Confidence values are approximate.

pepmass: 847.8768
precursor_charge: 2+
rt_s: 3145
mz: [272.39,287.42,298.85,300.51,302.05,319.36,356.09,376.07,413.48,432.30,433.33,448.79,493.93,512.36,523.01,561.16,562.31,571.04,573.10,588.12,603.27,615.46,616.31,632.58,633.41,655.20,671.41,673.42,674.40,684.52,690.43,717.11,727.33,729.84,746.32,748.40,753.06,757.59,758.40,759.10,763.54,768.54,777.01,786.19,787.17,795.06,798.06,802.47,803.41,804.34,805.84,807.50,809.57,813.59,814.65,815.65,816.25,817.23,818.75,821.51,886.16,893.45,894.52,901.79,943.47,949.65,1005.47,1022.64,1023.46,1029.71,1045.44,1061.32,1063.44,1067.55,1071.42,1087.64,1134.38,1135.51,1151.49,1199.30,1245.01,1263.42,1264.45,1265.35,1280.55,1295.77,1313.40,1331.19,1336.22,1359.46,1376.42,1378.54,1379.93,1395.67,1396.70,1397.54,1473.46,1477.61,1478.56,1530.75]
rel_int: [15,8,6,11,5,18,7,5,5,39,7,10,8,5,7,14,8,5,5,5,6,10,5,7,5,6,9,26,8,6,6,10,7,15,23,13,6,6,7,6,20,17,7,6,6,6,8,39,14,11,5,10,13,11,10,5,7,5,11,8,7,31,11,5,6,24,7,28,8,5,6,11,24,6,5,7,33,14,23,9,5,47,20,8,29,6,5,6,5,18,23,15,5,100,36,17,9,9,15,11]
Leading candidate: [+57.0215]-LEDEEEM[+15.9949]NAELTAK
Reliability: 0.75
Alternatives: none close
Assigned peaks: y3 319.36, y4 432.30, y4 isotope 433.33, y5 561.16, b5-H2O 655.20, b5 673.42, b5 isotope 674.40, y7 746.32, b6 802.47, b6 isotope 803.41, y8 893.45, y8 isotope 894.52, y9-NH3 1005.47, y9 1022.64, y9 isotope 1023.46, b8-H2O 1045.44, b8 1063.44, b9 1134.38, b9 isotope 1135.51, y10 1151.49, b10 1263.42, b10 isotope 1264.45, y11 1280.55, b11-NH3 1359.46, b11 1376.42, y12-NH3 1378.54, y12 1395.67, y12 isotope 1396.70, b12 1477.61, b13-H2O 1530.75

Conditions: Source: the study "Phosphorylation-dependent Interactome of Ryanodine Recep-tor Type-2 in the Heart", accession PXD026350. In terms of species, the sample is from Mus musculus. Sample conditions: material: heart ventricle lysate; treatment: anti-RyR2 antibody. Enzymatic digestion was performed using trypsin. Note that the data were acquired on LTQ Orbitrap Discovery with CID fragmentation. Fragment tolerance: 0.5 m/z.